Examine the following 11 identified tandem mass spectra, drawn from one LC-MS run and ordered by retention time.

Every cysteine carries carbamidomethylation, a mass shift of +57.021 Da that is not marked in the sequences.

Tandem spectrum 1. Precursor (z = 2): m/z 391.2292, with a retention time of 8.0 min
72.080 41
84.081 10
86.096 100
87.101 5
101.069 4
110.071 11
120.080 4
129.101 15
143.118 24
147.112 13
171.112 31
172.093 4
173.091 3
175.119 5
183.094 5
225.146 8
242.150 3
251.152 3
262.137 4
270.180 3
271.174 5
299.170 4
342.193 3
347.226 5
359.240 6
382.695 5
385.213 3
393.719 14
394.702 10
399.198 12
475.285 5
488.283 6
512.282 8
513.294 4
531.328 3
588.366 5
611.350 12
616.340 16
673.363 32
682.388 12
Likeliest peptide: VAVLHDK, probability 99%
Mods: none; Backbone bonds with an ion: 6 of 6; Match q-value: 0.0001; Observed mass: 780.444 Da
Peaks accounted for: 72.08: V immonium, 84.08: K-NH3 immonium, 86.10: L/I immonium, 87.10: L/I immonium 13C, 110.07: H immonium, 129.10: y1-H2O, 143.12: a2, 147.11: y1, 171.11: b2, 251.15: internal LH, 262.14: y2, 270.18: b3, 399.20: y3, 512.28: y4, 611.35: y5, 682.39: y6

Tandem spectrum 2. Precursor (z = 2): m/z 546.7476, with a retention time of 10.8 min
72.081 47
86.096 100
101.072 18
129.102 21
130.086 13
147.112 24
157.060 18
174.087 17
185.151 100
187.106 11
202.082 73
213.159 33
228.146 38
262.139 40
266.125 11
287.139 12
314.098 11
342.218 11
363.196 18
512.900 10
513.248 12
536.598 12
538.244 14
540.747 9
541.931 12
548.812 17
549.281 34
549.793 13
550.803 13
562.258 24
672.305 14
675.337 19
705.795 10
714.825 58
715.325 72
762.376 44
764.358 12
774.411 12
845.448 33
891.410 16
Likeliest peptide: SNESINWDK, probability 99%
Mods: none; Backbone bonds with an ion: 6 of 8; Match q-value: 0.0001; Observed mass: 1091.481 Da
Peaks accounted for: 86.10: L/I immonium, 129.10: y1-H2O, 130.09: y1-NH3, 147.11: y1, 174.09: a2, 202.08: b2, 262.14: y2, 314.10: b3-NH3, 538.24: precursor-NH3^2, 562.26: y4, 675.34: y5, 762.38: y6, 891.41: y7

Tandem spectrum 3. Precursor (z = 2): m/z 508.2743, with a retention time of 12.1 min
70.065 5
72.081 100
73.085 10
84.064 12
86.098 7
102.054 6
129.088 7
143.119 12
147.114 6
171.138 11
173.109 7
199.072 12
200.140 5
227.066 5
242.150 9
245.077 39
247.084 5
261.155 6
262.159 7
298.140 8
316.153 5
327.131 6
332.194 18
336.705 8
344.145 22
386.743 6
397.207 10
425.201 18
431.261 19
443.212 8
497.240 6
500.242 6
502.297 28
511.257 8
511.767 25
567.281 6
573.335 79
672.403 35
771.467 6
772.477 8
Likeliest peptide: EDVVAAVANK, probability 99%
Mods: none; Backbone bonds with an ion: 8 of 9; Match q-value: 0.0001; Observed mass: 1014.534 Da
Peaks accounted for: 72.08: V immonium, 73.09: V immonium 13C, 102.05: a1, 147.11: y1, 227.07: b2-H2O, 242.15: internal VAA, 245.08: b2, 261.16: y2, 316.15: a3, 332.19: y3, 336.71: y7^2, 344.15: b3, 425.20: b4-H2O, 431.26: y4, 443.21: b4, 502.30: y5, 567.28: b6-H2O, 573.34: y6, 672.40: y7, 771.47: y8

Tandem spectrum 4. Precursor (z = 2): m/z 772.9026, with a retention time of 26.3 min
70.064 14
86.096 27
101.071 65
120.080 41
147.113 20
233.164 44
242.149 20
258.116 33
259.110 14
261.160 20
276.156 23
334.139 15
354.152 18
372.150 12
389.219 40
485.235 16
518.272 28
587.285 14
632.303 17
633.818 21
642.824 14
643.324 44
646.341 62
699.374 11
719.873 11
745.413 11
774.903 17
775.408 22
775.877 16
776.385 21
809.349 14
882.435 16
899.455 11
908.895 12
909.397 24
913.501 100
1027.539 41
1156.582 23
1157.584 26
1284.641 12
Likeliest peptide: FLQENPAVGAEIEK, probability 99%
Mods: none; Backbone bonds with an ion: 10 of 13; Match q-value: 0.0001; Observed mass: 1543.791 Da
Peaks accounted for: 70.06: P immonium, 86.10: L/I immonium, 101.07: Q immonium, 120.08: F immonium, 147.11: y1, 233.16: a2, 242.15: internal LQ, 261.16: b2, 276.16: y2, 372.15: internal QEN, 389.22: b3, 485.24: internal LQEN, 632.30: b5, 633.82: y12-H2O^2, 642.82: y12^2, 646.34: y6, 699.37: y13^2, 745.41: y7, 882.44: b8-NH3, 899.46: b8, 913.50: y9, 1027.54: b10, 1156.58: b11, 1157.58: b11 13C, 1284.64: y12

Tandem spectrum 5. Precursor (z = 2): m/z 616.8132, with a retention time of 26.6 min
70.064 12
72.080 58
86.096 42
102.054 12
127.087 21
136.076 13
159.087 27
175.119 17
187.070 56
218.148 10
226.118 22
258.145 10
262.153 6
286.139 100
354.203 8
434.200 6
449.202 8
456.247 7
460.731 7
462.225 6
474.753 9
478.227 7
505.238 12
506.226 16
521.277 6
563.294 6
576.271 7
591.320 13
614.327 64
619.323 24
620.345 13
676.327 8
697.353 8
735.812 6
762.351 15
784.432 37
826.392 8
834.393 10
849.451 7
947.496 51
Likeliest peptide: DAVYGLPEVNR, probability 99%
Mods: none; Backbone bonds with an ion: 6 of 10; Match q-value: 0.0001; Observed mass: 1231.612 Da
Peaks accounted for: 70.06: P immonium, 72.08: V immonium, 86.10: L/I immonium, 102.05: E immonium, 136.08: Y immonium, 175.12: y1, 187.07: b2, 258.15: a3, 286.14: b3, 449.20: b4, 478.23: a5, 506.23: b5, 614.33: y5, 784.43: y7, 947.50: y8
Likely co-fragmented peptide: IGDLAWAAGDSR, charge 2, m/z 616.30; its peaks: 262.15: y2, 434.20: y4, 505.24: y5, 576.27: y6, 762.35: y7

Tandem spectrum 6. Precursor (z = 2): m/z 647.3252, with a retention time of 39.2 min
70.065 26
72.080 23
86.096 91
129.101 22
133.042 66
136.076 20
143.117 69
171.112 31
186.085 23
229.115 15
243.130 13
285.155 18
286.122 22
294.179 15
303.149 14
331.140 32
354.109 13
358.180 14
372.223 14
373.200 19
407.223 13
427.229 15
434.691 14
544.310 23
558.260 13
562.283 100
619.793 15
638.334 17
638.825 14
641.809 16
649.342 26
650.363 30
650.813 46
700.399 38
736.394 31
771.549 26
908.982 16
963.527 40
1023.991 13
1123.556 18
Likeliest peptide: GLCGGLNTNLFK, probability 90%
Mods: only the fixed ones; Backbone bonds with an ion: 4 of 11; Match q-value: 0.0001; Observed mass: 1292.636 Da
Peaks accounted for: 86.10: L/I immonium, 129.10: y1-H2O, 133.04: C(cam) immonium, 143.12: a2, 171.11: b2, 285.16: internal GLN, 294.18: y2, 303.15: a3, 331.14: b3, 558.26: b6, 562.28: y10^2, 638.33: precursor-H2O^2, 638.83: precursor-NH3^2, 736.39: y6, 963.53: y9, 1123.56: y10

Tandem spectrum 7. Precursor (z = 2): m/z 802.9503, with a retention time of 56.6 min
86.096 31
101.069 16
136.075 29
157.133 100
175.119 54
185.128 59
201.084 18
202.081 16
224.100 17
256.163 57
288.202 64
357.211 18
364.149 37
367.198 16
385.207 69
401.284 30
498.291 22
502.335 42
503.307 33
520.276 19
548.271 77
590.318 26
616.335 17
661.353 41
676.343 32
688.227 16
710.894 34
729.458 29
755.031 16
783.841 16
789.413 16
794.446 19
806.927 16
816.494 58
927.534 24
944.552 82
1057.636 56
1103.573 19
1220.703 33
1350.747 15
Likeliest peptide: AIAEYLQSNITLLR, probability 99%
Mods: none; Backbone bonds with an ion: 11 of 13; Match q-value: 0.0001; Observed mass: 1603.886 Da
Peaks accounted for: 86.10: L/I immonium, 136.08: Y immonium, 157.13: a2, 175.12: y1, 185.13: b2, 202.08: internal SN, 256.16: b3, 288.20: y2, 357.21: a4, 364.15: internal AEY, 367.20: b4-H2O, 385.21: b4, 401.28: y3, 502.34: y4, 520.28: a5, 548.27: b5, 661.35: b6, 710.89: y12^2, 729.46: y6, 789.41: b7, 794.45: precursor-NH3^2, 816.49: y7, 927.53: y8-NH3, 944.55: y8, 1057.64: y9, 1103.57: b10, 1220.70: y10

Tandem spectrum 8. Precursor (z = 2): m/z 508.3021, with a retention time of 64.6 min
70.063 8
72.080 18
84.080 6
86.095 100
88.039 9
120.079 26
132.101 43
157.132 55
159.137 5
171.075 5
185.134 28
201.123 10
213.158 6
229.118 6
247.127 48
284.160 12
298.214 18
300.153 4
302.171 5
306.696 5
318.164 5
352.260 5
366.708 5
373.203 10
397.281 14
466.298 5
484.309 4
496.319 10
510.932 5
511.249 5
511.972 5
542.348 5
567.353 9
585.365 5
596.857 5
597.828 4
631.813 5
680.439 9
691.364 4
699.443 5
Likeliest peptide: AILVSTLADL, probability 99%
Mods: none; Backbone bonds with an ion: 7 of 9; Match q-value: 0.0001; Observed mass: 1014.590 Da
Peaks accounted for: 72.08: V immonium, 86.10: L/I immonium, 88.04: D immonium, 132.10: y1, 157.13: a2, 213.16: internal LV, 229.12: y2-H2O, 247.13: y2, 284.16: internal STL-H2O, 298.21: b3, 300.15: y3-H2O, 302.17: internal STL, 318.16: y3, 373.20: internal STLA, 397.28: b4, 466.30: b5-H2O, 484.31: b5, 567.35: b6-H2O, 585.37: b6, 680.44: b7-H2O

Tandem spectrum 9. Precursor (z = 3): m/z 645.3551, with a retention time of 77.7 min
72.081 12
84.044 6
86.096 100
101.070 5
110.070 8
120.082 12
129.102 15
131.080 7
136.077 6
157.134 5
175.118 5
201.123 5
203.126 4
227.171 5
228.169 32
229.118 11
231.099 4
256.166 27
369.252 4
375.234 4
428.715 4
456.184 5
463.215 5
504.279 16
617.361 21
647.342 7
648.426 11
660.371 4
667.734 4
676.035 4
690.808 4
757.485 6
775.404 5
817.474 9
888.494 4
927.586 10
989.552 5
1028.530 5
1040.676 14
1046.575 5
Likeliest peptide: LDSFIQAIGTASILETVR, probability 99%
Mods: none; Backbone bonds with an ion: 10 of 17; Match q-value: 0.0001; Observed mass: 1933.043 Da
Peaks accounted for: 72.08: V immonium, 84.04: E-H2O immonium, 86.10: L/I immonium, 101.07: Q immonium, 120.08: F immonium, 175.12: y1, 201.12: a2, 229.12: b2, 231.10: internal ET, 375.23: y3, 463.22: b4, 504.28: y4, 617.36: y5, 775.40: b7, 817.47: y7, 888.49: b8, 989.55: y9, 1028.53: b10-H2O, 1046.58: y10

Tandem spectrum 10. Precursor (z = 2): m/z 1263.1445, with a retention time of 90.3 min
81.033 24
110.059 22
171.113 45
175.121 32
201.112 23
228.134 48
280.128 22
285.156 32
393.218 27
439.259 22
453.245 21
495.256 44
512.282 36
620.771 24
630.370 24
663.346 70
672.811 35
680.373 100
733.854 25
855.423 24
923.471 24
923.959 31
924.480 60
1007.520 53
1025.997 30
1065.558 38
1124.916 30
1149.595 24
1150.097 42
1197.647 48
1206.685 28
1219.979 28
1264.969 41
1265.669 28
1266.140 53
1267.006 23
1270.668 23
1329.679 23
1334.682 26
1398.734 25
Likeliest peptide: LNIGNPAPFGFEAPDEILQDVIR, probability 90%
Mods: none; Backbone bonds with an ion: 5 of 22; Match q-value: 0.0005; Observed mass: 2524.274 Da
Peaks accounted for: 175.12: y1, 228.13: b2, 285.16: internal NIG, 495.26: b5-NH3, 512.28: b5, 663.35: b7-NH3, 680.37: b7, 923.47: y16^2, 1007.52: y18^2, 1149.60: y21^2, 1150.10: y21^2 13C, 1197.65: y10

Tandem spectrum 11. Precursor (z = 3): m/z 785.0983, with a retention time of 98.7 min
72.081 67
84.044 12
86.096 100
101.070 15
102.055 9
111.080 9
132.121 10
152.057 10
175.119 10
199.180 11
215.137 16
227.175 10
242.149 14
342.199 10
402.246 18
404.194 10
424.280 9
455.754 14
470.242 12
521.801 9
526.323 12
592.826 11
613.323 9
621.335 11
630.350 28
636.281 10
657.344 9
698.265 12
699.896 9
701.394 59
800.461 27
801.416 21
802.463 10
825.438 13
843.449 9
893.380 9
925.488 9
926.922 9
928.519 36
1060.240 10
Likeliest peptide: LLDSEALTIVEGAIQVADLQVR, probability 90%
Mods: none; Backbone bonds with an ion: 9 of 21; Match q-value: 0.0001; Observed mass: 2352.273 Da
Peaks accounted for: 72.08: V immonium, 84.04: E-H2O immonium, 86.10: L/I immonium, 101.07: Q immonium, 102.06: E immonium, 175.12: y1, 199.18: a2, 215.14: internal LT, 227.18: b2, 242.15: internal IQ, 342.20: b3, 402.25: y3, 455.75: y8-H2O^2, 613.32: y5-NH3, 630.35: y5, 701.39: y6, 800.46: y7, 825.44: b8-H2O, 843.45: b8, 928.52: y8

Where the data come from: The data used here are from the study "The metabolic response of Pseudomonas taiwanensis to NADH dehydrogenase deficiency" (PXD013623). Taxon: Pseudomonas taiwanensis. The sample: strain: VLB120; material: cells. The protease here was trypsin. Analysis was carried out on 6550 iFunnel Q-TOF LC/MS.